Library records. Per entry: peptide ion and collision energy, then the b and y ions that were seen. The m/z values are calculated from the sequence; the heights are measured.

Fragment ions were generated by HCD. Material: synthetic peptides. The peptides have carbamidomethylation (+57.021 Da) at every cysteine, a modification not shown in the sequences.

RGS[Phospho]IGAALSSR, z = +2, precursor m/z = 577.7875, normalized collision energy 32
[175.119, 490](y1) [214.130, 360](b2) [262.151, 120](y2) [349.183, 180](y3) [381.128, 150](b3)
[462.267, 120](y4) [533.304, 220](y5) [551.234, 80](b5) [604.341, 160](y6) [622.271, 170](b6)
[661.363, 780](y7) [693.308, 220](b7) [774.447, 1000](y8) [806.392, 150](b8) [941.445, 70](y9)

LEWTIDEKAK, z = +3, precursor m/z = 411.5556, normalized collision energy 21
[147.113, 50](y1) [218.150, 20](y2) [238.147, 80](y4++) [243.134, 360](b2) [295.661, 40](y5++)
[346.245, 10](y3) [402.727, 130](y7++) [429.213, 40](b3) [475.287, 70](y4) [495.766, 1000](y8++)
[530.261, 80](b4) [560.288, 330](y9++) [590.314, 240](y5) [703.398, 190](y6) [804.446, 170](y7)

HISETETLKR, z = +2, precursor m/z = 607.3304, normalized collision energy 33
[175.119, 110](y1) [251.150, 500](b2) [338.182, 40](b3) [467.225, 20](b4) [482.259, 20](y8++)
[517.346, 40](y4) [538.801, 40](y9++) [646.388, 20](y5) [747.436, 60](y6) [876.479, 60](y7)
[911.447, 20](b8) [963.511, 1000](y8) [1039.542, 20](b9) [1076.595, 210](y9)